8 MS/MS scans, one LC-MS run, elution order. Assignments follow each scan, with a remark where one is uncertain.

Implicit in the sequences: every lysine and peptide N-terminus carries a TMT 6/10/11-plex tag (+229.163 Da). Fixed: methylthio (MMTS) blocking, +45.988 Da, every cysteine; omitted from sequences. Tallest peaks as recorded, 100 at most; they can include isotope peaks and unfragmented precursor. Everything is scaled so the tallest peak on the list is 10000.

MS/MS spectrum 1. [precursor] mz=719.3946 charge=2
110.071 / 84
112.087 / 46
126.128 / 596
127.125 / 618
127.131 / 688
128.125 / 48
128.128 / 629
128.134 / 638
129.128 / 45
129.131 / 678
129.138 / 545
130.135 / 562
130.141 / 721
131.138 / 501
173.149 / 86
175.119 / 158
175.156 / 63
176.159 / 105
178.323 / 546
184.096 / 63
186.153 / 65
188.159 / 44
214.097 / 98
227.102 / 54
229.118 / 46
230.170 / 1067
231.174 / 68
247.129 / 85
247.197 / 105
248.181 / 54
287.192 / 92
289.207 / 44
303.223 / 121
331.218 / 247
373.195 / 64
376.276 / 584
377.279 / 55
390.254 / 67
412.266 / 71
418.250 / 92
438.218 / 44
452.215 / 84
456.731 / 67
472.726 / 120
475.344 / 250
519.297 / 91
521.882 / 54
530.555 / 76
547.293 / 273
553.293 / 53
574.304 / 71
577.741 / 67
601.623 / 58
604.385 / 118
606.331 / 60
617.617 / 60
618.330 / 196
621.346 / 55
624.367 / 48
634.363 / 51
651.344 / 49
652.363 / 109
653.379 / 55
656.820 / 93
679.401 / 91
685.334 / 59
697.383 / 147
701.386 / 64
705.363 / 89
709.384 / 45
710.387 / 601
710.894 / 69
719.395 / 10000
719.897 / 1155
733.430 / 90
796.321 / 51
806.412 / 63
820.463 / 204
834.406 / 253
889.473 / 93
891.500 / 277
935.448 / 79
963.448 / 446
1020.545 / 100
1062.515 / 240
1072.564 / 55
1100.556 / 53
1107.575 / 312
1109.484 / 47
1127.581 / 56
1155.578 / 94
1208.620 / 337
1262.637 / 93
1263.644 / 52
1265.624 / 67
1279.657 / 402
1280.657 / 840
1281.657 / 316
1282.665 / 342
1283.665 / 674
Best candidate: TSQ[+0.9840]ASEEVK (0.99)
Explained intensity: 76% | Cleavages seen: 8 of 8 | Protein: Titin (Ttn, A2ASS6) | Protein positions: 34817-34825 | Species: Mus musculus
Peak annotations: y1 (376.276), y2 (475.344), y3 (604.385), y4 (733.430), y5 (820.463), y6 (891.500), y7 (1020.545), y8 (1107.575), b1 (331.218), b2 (418.250), b3 (547.293), b4 (618.330), b5 (705.363), b6 (834.406), b7 (963.448), b8 (1062.515), a1 (303.223), a2 (390.254), a3 (519.297), a6 (806.412), a7 (935.448), precursor-H2O^2 (710.387), precursor^2 (719.395), whole tag (230.170), tag reporter (126.128), tag reporter (127.125), tag reporter (127.131), tag reporter (128.125), tag reporter (128.128), tag reporter (128.134), tag reporter (129.128), tag reporter (129.131), tag reporter (129.138), tag reporter (130.135), tag reporter (130.141), tag reporter (131.138), whole tag iso1 (231.174), y1 iso1 (377.279), precursor-H2O^2 iso1 (710.894), precursor^2 iso1 (719.897)

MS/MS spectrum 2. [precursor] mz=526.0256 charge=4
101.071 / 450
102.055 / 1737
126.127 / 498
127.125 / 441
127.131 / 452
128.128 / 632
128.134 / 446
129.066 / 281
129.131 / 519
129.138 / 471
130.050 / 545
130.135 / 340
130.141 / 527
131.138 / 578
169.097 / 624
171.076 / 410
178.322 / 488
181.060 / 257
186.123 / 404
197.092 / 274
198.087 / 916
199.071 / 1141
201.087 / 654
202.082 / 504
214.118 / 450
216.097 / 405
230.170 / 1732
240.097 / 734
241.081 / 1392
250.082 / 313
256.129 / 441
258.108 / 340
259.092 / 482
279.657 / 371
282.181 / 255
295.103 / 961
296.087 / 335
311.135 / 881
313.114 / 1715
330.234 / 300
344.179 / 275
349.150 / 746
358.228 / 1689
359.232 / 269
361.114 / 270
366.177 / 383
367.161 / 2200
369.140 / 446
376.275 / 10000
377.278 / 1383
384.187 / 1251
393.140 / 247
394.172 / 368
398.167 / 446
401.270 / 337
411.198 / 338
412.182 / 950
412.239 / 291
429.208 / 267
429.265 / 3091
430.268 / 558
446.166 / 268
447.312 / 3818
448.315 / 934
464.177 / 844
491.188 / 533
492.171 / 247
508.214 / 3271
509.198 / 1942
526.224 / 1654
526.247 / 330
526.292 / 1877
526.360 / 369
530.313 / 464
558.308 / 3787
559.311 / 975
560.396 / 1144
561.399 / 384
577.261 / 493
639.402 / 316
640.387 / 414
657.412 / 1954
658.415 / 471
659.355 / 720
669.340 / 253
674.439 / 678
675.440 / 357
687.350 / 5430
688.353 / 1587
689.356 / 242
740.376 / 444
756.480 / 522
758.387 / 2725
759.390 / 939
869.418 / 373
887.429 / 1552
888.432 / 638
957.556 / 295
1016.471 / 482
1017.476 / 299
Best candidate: QAEEAEEQSNVN[-17.0265]LAK (0.75)
Peak annotations: y1 (376.275), y2 (447.312), y3 (560.396), y4 (657.412), y5 (756.480), y7 (957.556), b1 (358.228), b2 (429.265), b3 (558.308), b4 (687.350), b5 (758.387), b6 (887.429), b7 (1016.471), y4-H2O (639.402), y4-NH3 (640.387), b2-NH3 (412.239), b4-H2O (669.340), b5-H2O (740.376), b6-H2O (869.418), a1 (330.234), a2 (401.270), a3 (530.313), a4 (659.355), internal VN[-17.0265]-CO (169.097), internal NV-CO (186.123), internal VN[-17.0265] (197.092), internal QS-H2O (198.087), internal AE (201.087), internal SN (202.082), internal NV (214.118), internal QS (216.097), internal EQ-H2O (240.097), internal EE-H2O (241.081), internal EQ (258.108), internal EE (259.092), internal NVN[-17.0265] (311.135), internal SNVN[-17.0265] (398.167), internal QSNV (429.208), immonium Q (101.071), immonium E (102.055), whole tag (230.170), tag reporter (126.127), tag reporter (127.125), tag reporter (127.131), tag reporter (128.128), tag reporter (128.134), tag reporter (129.131), tag reporter (129.138), tag reporter (130.135), tag reporter (130.141), tag reporter (131.138), b1 iso1 (359.232), y1 iso1 (377.278), b2 iso1 (430.268), y2 iso1 (448.315), b3 iso1 (559.311), y3 iso1 (561.399), y4 iso1 (658.415), b4 iso1 (688.353), b4 iso2 (689.356), b5 iso1 (759.390), b6 iso1 (888.432), b7 iso1 (1017.476)

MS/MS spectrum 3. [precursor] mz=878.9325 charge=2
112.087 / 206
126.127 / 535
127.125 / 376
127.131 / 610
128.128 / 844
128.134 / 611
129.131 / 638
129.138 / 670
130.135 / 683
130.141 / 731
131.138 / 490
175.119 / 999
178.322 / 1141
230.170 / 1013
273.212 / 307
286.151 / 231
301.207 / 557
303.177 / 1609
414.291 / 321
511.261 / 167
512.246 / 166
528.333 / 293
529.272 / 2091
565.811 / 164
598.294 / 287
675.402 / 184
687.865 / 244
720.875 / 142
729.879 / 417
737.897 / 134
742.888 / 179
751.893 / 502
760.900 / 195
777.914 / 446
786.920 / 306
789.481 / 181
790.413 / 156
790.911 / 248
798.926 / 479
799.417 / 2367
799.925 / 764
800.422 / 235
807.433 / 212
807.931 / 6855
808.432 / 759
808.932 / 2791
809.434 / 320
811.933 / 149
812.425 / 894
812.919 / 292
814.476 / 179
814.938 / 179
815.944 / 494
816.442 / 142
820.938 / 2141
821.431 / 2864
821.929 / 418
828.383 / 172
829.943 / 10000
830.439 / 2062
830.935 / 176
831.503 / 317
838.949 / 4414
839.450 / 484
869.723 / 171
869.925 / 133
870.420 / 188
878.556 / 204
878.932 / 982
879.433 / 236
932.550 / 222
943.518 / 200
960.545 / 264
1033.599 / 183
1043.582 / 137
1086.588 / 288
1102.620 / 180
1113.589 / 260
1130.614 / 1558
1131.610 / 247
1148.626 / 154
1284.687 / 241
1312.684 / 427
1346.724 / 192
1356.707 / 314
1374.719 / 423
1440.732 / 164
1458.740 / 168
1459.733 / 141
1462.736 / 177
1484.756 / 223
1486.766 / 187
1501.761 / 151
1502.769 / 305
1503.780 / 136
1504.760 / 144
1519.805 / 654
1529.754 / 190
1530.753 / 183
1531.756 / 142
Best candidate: ALNFRETS[+79.9663]PEQR (0.99)
Explained intensity: 47% | Cleavages seen: 9 of 11 | Protein: Desmin (Des, P31001) | Protein positions: 424-435 | Species: Mus musculus | Termini: one end was not made by the enzyme
Peak annotations: y1 (175.119), y2 (303.177), y4 (529.272), b1 (301.207), b2 (414.291), b3 (528.333), b4 (675.402), b5 (831.503), b6 (960.545), y2-NH3 (286.151), y4-H2O (511.261), y4-NH3 (512.246), y5-H3PO4 (598.294), y7-H3PO4 (828.383), b5-NH3 (814.476), b6-NH3 (943.518), b7-H2O (1043.582), b8-H3PO4 (1130.614), b8-H3PO4^2 (565.811), b10-H3PO4 (1356.707), b11-H3PO4 (1484.756), b11-H3PO4^2 (742.888), a1 (273.212), a6 (932.550), precursor-H3PO4^2 (829.943), precursor-H2O^2 (869.925), precursor-NH3^2 (870.420), precursor^2 (878.932), immonium R-NH3 (112.087), whole tag (230.170), tag reporter (126.127), tag reporter (127.125), tag reporter (127.131), tag reporter (128.128), tag reporter (128.134), tag reporter (129.131), tag reporter (129.138), tag reporter (130.135), tag reporter (130.141), tag reporter (131.138), precursor-H3PO4^2 iso1 (830.439), precursor-H3PO4^2 iso2 (830.935), precursor^2 iso1 (879.433), b8-H3PO4 iso1 (1131.610)

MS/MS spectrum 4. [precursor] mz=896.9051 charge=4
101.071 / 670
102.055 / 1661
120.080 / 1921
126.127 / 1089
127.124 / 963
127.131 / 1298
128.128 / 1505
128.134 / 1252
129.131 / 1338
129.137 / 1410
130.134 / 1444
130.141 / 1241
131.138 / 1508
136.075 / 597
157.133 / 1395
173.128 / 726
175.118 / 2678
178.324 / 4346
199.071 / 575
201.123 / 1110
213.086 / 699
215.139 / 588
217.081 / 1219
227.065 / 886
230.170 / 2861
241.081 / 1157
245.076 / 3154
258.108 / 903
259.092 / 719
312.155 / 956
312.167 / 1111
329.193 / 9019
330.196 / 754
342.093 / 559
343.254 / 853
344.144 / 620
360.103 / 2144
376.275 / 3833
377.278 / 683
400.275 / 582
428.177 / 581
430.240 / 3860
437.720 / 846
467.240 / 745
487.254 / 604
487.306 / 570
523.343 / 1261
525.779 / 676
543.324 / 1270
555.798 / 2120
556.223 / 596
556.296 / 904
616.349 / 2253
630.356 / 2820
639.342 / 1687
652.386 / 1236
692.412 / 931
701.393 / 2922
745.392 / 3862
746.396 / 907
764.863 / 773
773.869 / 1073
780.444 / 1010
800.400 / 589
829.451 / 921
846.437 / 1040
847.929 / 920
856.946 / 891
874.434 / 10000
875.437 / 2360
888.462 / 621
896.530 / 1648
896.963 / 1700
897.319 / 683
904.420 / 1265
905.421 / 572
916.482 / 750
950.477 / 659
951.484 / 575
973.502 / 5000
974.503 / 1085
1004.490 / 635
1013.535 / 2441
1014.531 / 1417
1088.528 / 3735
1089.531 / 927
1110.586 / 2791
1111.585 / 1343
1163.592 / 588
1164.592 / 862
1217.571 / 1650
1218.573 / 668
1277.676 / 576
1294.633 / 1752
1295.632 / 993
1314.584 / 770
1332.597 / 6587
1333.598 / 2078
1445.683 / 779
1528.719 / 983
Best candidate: LGSEEEVDEDLTVDESSQDS[+79.9663]PPSQASLTPGR with an M+1 precursor (0.90); or LGSEEEVDEDLT[+79.9663]VDESSQDSPPSQASLTPGR with an M+1 precursor (0.05)
The fragments leave the site open.
Explained intensity: 75% | Cleavages seen: 21 of 30 | Protein: Microtubule-associated protein tau (Mapt, P10637) | Protein positions: 186-216 | Species: Mus musculus
Peak annotations under the best match: y1 (175.118), y3 (329.193), y4 (430.240), y5 (543.324), y6 (630.356), y7 (701.393), y8 (829.451), y9 (916.482), y10 (1013.535), y11 (1110.586), y11^2 (555.798), b1 (343.254), b2 (400.275), b3 (487.306), b4 (616.349), b5 (745.392), b6 (874.434), b7 (973.502), b8 (1088.528), b9 (1217.571), b10 (1332.597), b11 (1445.683), y3-NH3 (312.167), y13-H3PO4 (1294.633), b10-H2O (1314.584), b12-H2O (1528.719), a6 (846.437), internal TV-CO (173.128), internal SE-H2O (199.071), internal TV (201.123), internal LT (215.139), internal SE (217.081), internal DE-H2O (227.065), internal EE-H2O (241.081), internal DE (245.076), internal EE (259.092), internal DED-H2O (342.093), internal EVD (344.144), internal DED (360.103), immonium Q (101.071), immonium E (102.055), whole tag (230.170), tag reporter (126.127), tag reporter (127.124), tag reporter (127.131), tag reporter (128.128), tag reporter (128.134), tag reporter (129.131), tag reporter (129.137), tag reporter (130.134), tag reporter (130.141), tag reporter (131.138), y3 iso1 (330.196), y11^2 iso1 (556.296), b5 iso1 (746.396), b6 iso1 (875.437), b7 iso1 (974.503), y10 iso1 (1014.531), b8 iso1 (1089.531), y11 iso1 (1111.585), b9 iso1 (1218.573), y13-H3PO4 iso1 (1295.632), b10 iso1 (1333.598)

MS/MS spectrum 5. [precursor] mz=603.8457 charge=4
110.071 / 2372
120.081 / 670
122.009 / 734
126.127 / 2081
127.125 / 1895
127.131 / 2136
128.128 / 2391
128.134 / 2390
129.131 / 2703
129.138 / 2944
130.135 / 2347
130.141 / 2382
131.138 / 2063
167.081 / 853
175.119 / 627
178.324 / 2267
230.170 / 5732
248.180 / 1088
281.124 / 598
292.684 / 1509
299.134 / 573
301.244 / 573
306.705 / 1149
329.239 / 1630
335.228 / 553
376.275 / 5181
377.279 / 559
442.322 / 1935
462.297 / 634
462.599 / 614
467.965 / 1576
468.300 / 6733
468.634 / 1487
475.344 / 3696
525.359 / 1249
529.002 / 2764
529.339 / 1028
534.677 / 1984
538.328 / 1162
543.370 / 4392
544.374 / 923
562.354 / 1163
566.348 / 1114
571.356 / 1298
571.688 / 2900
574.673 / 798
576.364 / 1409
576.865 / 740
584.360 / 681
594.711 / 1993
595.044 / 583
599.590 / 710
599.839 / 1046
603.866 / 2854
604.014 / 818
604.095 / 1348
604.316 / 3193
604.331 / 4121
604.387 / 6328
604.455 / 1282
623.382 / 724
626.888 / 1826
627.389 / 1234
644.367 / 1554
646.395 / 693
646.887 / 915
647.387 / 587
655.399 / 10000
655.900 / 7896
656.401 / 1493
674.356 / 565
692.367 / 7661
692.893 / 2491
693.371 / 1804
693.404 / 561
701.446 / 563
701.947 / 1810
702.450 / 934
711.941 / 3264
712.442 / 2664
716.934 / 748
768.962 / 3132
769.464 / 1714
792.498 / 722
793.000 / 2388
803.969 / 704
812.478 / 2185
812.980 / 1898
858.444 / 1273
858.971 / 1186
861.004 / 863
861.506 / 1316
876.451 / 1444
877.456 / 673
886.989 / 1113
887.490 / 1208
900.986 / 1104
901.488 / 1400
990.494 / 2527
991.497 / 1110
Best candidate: VLTCPSNLGTGLRGGVHVK (0.99)
Explained intensity: 62% | Cleavages seen: 13 of 18 | Protein: Creatine kinase M-type (Ckm, P07310) | Protein positions: 280-298 | Species: Mus musculus | Termini: one end was not made by the enzyme
Peak annotations: y1 (376.275), y2 (475.344), y3^2 (306.705), y9^2 (576.364), y10^2 (626.888), y11^2 (655.399), y12^2 (711.941), y13^2 (768.962), y14^2 (812.478), y15^2 (861.004), b1 (329.239), b2 (442.322), b3 (543.370), b4 (692.367), b6 (876.451), b7 (990.494), b16^2 (900.986), y11-H2O^2 (646.395), y11-NH3^2 (646.887), y14-NH3^2 (803.969), b3-H2O (525.359), b4-H2O (674.356), b6-H2O (858.444), a1 (301.244), precursor-NH3^4 (599.590), internal PSN-H2O (281.124), internal PSN (299.134), immonium H (110.071), whole tag (230.170), tag reporter (126.127), tag reporter (127.125), tag reporter (127.131), tag reporter (128.128), tag reporter (128.134), tag reporter (129.131), tag reporter (129.138), tag reporter (130.135), tag reporter (130.141), tag reporter (131.138), y1 iso1 (377.279), b3 iso1 (544.374), y9^2 iso1 (576.865), precursor-NH3^4 iso1 (599.839), y10^2 iso1 (627.389), y11-NH3^2 iso1 (647.387), y11^2 iso1 (655.900), y11^2 iso2 (656.401), b4 iso1 (693.371), y12^2 iso1 (712.442), y13^2 iso1 (769.464), y14^2 iso1 (812.980), y15^2 iso1 (861.506), b6 iso1 (877.456), b16^2 iso1 (901.488), b7 iso1 (991.497)

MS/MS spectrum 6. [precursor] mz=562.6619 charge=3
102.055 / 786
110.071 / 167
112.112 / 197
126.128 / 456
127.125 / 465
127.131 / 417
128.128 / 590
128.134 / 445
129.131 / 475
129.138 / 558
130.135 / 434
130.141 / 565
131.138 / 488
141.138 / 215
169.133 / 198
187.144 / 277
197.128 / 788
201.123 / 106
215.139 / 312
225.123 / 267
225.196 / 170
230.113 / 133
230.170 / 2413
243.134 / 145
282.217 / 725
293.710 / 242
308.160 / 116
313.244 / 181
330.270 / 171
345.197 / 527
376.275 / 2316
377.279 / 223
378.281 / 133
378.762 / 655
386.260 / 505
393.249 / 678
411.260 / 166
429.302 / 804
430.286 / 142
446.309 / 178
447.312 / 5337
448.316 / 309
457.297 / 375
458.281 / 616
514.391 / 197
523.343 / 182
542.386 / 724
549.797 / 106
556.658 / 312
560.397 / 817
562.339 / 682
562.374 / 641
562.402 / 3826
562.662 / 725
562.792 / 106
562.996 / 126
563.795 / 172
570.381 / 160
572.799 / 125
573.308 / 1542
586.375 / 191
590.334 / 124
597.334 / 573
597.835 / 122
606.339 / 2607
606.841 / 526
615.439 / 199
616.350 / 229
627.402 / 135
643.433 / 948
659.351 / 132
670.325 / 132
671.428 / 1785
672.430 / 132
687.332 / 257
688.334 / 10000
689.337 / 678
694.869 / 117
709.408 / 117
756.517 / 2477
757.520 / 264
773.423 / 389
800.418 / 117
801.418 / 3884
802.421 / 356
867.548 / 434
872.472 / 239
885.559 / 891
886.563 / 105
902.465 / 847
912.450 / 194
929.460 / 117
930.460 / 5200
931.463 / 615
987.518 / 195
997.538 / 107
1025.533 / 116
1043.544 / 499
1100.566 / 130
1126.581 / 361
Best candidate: DIDDLELT[-18.0106]LAK (0.85)
Explained intensity: 78% | Cleavages seen: 10 of 10
Peak annotations: y1 (376.275), y2 (447.312), y3 (560.397), y4 (643.433), y5 (756.517), y5^2 (378.762), y6 (885.559), b1 (345.197), b2 (458.281), b3 (573.308), b4 (688.334), b5 (801.418), b6 (930.460), b7 (1043.544), b8 (1126.581), y2-H2O (429.302), y3-H2O (542.386), y6-H2O (867.548), y9-NH3^2 (606.339), b4-H2O (670.325), b6-H2O (912.450), b7-H2O (1025.533), a2 (430.286), a5 (773.423), a6 (902.465), precursor-H2O^3 (556.658), precursor^3 (562.662), internal LT[-18.0106]-CO (169.133), internal LT[-18.0106] (197.128), internal LE-CO (215.139), internal LE-H2O (225.123), internal LE (243.134), immonium E (102.055), whole tag (230.170), tag reporter (126.128), tag reporter (127.125), tag reporter (127.131), tag reporter (128.128), tag reporter (128.134), tag reporter (129.131), tag reporter (129.138), tag reporter (130.135), tag reporter (130.141), tag reporter (131.138), y1 iso1 (377.279), y2 iso1 (448.316), precursor^3 iso1 (562.996), y9-NH3^2 iso1 (606.841), b4 iso1 (689.337), y5 iso1 (757.520), b5 iso1 (802.421), y6 iso1 (886.563), b6 iso1 (931.463)

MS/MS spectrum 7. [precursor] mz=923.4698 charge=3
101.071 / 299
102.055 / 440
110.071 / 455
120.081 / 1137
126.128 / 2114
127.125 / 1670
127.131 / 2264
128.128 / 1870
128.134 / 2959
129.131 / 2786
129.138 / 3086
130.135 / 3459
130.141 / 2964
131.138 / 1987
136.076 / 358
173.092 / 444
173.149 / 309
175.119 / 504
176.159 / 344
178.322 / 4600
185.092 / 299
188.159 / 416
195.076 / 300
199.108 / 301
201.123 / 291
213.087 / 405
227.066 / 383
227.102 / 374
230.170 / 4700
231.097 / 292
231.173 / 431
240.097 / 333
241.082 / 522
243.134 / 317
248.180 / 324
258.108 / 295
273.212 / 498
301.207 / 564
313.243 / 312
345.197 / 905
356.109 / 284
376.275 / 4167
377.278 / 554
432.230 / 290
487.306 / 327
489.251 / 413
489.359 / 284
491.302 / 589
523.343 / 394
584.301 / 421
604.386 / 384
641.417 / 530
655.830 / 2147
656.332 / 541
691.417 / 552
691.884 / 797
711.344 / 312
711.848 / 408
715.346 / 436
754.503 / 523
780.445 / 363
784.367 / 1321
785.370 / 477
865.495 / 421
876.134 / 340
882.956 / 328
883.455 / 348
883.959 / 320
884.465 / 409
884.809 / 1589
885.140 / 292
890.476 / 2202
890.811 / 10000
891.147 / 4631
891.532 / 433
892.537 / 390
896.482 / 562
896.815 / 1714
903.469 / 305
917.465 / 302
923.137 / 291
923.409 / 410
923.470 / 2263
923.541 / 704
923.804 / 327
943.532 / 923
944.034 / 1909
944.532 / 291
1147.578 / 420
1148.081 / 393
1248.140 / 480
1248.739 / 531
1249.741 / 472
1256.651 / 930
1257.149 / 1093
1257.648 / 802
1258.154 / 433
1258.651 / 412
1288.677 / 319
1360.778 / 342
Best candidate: DSGPES[+79.9663]PGRTPEPFLSLSLDK with an M+1 precursor (0.80); or DSGPESPGRT[+79.9663]PEPFLSLSLDK with an M+1 precursor (0.20)
The fragments leave the site open.
Protein: Protein prune homolog 2 (Prune2, Q52KR3) | Protein positions: 2633-2653 | Species: Mus musculus
Peak annotations under the best match: y1 (376.275), y2 (491.302), y3 (604.386), y4 (691.417), y6 (891.532), y9 (1248.739), y15^2 (943.532), b1 (345.197), b2 (432.230), b3 (489.251), b5 (715.346), b6-H3PO4 (784.367), b12-H3PO4^2 (711.344), b20-H3PO4^2 (1147.578), precursor-H3PO4^3 (890.476), precursor-NH3^3 (917.465), precursor^3 (923.137), immonium E (102.055), immonium F (120.081), whole tag (230.170), tag reporter (126.128), tag reporter (127.125), tag reporter (127.131), tag reporter (128.128), tag reporter (128.134), tag reporter (129.131), tag reporter (129.138), tag reporter (130.135), tag reporter (130.141), tag reporter (131.138), whole tag iso1 (231.173), y1 iso1 (377.278), b12-H3PO4^2 iso1 (711.848), b6-H3PO4 iso1 (785.370), precursor-H3PO4^3 iso1 (890.811), precursor-H3PO4^3 iso2 (891.147), y6 iso1 (892.537), precursor^3 iso1 (923.470), precursor^3 iso2 (923.804), y15^2 iso1 (944.034), y15^2 iso2 (944.532), b20-H3PO4^2 iso1 (1148.081), y9 iso1 (1249.741)

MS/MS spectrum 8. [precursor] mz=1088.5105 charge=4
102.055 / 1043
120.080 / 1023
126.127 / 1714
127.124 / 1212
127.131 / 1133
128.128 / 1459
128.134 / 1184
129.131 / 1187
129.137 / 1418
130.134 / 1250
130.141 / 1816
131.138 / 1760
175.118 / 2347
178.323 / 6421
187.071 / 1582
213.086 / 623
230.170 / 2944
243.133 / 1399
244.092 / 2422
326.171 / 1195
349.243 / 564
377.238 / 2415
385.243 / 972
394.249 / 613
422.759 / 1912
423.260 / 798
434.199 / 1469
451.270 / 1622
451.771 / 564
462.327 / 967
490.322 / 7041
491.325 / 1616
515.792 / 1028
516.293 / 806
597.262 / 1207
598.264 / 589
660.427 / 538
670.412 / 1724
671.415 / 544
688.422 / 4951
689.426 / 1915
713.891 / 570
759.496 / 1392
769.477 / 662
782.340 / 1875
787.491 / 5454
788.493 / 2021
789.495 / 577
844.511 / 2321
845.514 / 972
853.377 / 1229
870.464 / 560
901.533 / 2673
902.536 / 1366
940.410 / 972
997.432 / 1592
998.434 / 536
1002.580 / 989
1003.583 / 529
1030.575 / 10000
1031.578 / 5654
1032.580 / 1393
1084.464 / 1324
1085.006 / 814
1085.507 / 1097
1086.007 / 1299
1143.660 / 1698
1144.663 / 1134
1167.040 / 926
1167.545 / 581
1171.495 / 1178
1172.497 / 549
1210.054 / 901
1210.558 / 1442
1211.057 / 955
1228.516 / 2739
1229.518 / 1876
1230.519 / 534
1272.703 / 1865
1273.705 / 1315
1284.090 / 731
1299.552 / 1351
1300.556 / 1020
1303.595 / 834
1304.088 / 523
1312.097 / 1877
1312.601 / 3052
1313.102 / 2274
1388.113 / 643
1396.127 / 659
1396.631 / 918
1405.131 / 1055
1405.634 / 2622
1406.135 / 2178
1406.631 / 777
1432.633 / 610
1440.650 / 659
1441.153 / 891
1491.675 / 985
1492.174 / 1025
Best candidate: FLPTVGGQ[+0.9840]LET[+79.9663]AGQGFSYGKGSSGGQAGSSGSAGQYGSDR with an M+1 precursor (0.90)
Explained intensity: 85% | Cleavages seen: 20 of 39 | Protein: Myozenin-1 (Myoz1, Q9JK37) | Protein positions: 90-129 | Species: Mus musculus
Peak annotations: y1 (175.118), y4 (434.199), y5 (597.262), y7 (782.340), y8 (853.377), y9 (940.410), y10 (997.432), y11 (1084.464), y12 (1171.495), y13 (1228.516), y14 (1299.552), b1 (377.238), b2 (490.322), b4 (688.422), b5 (787.491), b6 (844.511), b7 (901.533), b8 (1030.575), b9 (1143.660), b10 (1272.703), y22-H2O^2 (1085.006), y23-NH3^2 (1167.040), y24-H2O^2 (1210.054), y25-NH3^2 (1284.090), y26-H2O^2 (1312.097), y28-NH3^2 (1405.131), y29-NH3^2 (1440.650), b4-H2O (670.412), b5-H2O (769.477), a1 (349.243), a2 (462.327), a4 (660.427), a5 (759.496), a8 (1002.580), internal GQ[+0.9840] (187.071), internal Q[+0.9840]L (243.133), internal GGQ[+0.9840] (244.092), immonium E (102.055), immonium F (120.080), whole tag (230.170), tag reporter (126.127), tag reporter (127.124), tag reporter (127.131), tag reporter (128.128), tag reporter (128.134), tag reporter (129.131), tag reporter (129.137), tag reporter (130.134), tag reporter (130.141), tag reporter (131.138), b2 iso1 (491.325), y5 iso1 (598.264), b4-H2O iso1 (671.415), b4 iso1 (689.426), b5 iso1 (788.493), b5 iso2 (789.495), b6 iso1 (845.514), b7 iso1 (902.536), y10 iso1 (998.434), a8 iso1 (1003.583), b8 iso1 (1031.578), b8 iso2 (1032.580), y22-H2O^2 iso1 (1085.507), y22-H2O^2 iso2 (1086.007), b9 iso1 (1144.663), y23-NH3^2 iso1 (1167.545), y12 iso1 (1172.497), y24-H2O^2 iso1 (1210.558), y24-H2O^2 iso2 (1211.057), y13 iso1 (1229.518), y13 iso2 (1230.519), b10 iso1 (1273.705), y14 iso1 (1300.556), y26-H2O^2 iso1 (1312.601), y26-H2O^2 iso2 (1313.102), y28-NH3^2 iso1 (1405.634), y28-NH3^2 iso2 (1406.135), y28-NH3^2 iso3 (1406.631), y29-NH3^2 iso1 (1441.153)

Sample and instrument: The sample under study is from Mus musculus. The study asks how the natural compound Corylin delays aging in mice, using proteome, phosphoproteome and lysine acetylome profiling of quadriceps, kidney and liver from male and female mice. Young, aged, and aged Corylin-treated mice are compared, with samples multiplexed by TMT 10-plex labeling alongside a pooled reference channel. These runs are the phosphoproteome part. Sample conditions: strain: C57BL/6J; material: quadriceps muscle; extract: TiO2 phosphopeptide enrichment (acetyl-lysine flow-through); sex: female; mixed groups: young, aged, aged + Corylin, pooled reference. Protein cleavage by trypsin. The peptides were measured on Orbitrap Fusion Lumos.